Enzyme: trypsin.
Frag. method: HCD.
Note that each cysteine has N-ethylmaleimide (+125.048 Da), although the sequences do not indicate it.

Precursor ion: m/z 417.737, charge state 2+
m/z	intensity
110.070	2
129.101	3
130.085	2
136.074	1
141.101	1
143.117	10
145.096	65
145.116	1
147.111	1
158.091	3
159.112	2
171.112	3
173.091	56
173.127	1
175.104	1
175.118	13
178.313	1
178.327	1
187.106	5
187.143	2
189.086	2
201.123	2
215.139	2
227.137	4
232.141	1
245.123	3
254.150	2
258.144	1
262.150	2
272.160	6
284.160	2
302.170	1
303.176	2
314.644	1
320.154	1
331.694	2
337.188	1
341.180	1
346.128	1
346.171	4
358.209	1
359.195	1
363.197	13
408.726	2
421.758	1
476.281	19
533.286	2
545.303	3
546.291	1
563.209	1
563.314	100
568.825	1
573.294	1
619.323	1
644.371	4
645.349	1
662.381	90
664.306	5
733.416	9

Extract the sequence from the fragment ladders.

Converting the precursor at m/z 417.737 (2+) to neutral mass gives 833.459 Da.

y series, reading in from the C-terminus, initial value water plus a proton (19.018):
y1 175.118: +156.100 = R
y2 262.150: +87.032 = S
y3 363.197: +101.047 = T
y4 476.281: +113.084 = L/I
y5 563.314: +87.033 = S
y6 662.381: +99.067 = V
y7 733.416: +71.035 = A
Subtracting the last y ion from MH+: 101.05 = T

b series read N-terminus first; origin at a proton (1.007):
b2 173.091: +172.084 = maybe A + T; order not shown
b3 272.160: +99.069 = V
b4 359.195: +87.035 = S

TAVSLTSR is the matched peptide, and its calculated mass is 833.461 Da. Telling L from I takes more than these masses.

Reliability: 99%
Fragment annotation: {"175.118": "y1", "262.150": "y2", "363.197": "y3", "476.281": "y4", "563.314": "y5", "662.381": "y6", "331.694": "y6++", "733.416": "y7", "173.091": "b2", "272.160": "b3", "359.195": "b4", "158.091": "y1-NH3", "245.123": "y2-NH3", "346.171": "y3-NH3", "545.303": "y5-H2O", "546.291": "y5-NH3", "644.371": "y6-H2O", "645.349": "y6-NH3", "358.209": "y7-H2O++", "254.150": "b3-H2O", "341.180": "b4-H2O", "145.096": "a2", "143.117": "internal AV-CO", "159.112": "internal VS-CO", "171.112": "internal AV", "173.127": "internal SL-CO", "187.106": "internal VS", "187.143": "internal LT-CO", "189.086": "internal TS", "201.123": "internal SL", "215.139": "internal LT", "258.144": "internal AVS", "284.160": "internal SLT-H2O", "302.170": "internal SLT"}